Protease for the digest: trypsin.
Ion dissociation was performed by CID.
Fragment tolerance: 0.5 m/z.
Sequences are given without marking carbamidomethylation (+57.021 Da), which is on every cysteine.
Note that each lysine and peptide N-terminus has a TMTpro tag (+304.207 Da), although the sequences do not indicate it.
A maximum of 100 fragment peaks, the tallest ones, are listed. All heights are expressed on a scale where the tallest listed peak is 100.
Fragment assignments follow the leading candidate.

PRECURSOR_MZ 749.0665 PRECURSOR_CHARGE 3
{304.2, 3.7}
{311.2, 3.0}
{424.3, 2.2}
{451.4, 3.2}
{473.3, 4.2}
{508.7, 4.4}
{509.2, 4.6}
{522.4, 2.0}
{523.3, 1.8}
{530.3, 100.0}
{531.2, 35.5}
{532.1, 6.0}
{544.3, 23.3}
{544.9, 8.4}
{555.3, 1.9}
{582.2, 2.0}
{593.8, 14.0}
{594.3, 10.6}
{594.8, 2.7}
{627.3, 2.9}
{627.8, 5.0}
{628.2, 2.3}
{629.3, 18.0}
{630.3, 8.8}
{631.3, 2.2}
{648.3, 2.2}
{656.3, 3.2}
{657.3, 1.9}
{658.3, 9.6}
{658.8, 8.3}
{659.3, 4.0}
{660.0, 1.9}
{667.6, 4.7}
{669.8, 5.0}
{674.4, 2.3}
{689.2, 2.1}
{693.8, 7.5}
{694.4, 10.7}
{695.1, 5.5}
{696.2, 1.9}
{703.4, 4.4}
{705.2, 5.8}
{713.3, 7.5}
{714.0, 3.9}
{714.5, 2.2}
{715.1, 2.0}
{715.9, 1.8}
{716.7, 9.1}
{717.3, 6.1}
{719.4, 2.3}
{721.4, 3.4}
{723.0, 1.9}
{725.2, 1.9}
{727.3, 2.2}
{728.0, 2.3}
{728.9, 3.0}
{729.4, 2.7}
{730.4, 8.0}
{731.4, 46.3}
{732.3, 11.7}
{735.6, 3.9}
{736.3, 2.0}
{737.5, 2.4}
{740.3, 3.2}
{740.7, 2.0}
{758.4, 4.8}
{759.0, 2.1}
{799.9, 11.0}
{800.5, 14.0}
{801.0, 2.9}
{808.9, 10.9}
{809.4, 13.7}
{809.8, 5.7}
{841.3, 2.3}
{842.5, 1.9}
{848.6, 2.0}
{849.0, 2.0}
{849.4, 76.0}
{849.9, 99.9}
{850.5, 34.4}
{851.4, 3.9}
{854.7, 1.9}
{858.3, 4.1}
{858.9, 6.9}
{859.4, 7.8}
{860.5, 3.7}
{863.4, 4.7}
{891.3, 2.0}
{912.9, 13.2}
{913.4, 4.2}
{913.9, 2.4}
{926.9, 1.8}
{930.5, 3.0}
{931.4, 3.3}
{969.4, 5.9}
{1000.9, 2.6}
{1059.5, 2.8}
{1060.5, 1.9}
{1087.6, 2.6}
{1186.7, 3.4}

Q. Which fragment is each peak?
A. y2 304.2, y4 530.3, y5 629.3, y6 730.4, y7 859.4, y8 930.5, y9 1059.5, b4 703.4, b8 1087.6, b8^2+ 544.3, b9 1186.7, b9^2+ 593.8, b10^2+ 658.3, b13^2+ 809.4, b13-H2O^2+ 799.9, b14-H2O^2+ 849.4, y4 iso1 531.2, y5 iso1 630.3, y7 iso1 860.5, y9 iso1 1060.5

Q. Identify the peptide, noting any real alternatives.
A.
* LDVALEAAVEAETVPEER | firm, 99%

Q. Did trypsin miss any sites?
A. No missed cleavages.

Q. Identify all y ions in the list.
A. y2, y4, y5, y6, y7, y8 and y9.

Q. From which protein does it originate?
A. Ankyrin repeat domain-containing protein 11 (ANKRD11, Q6UB99), residues 2213 to 2230.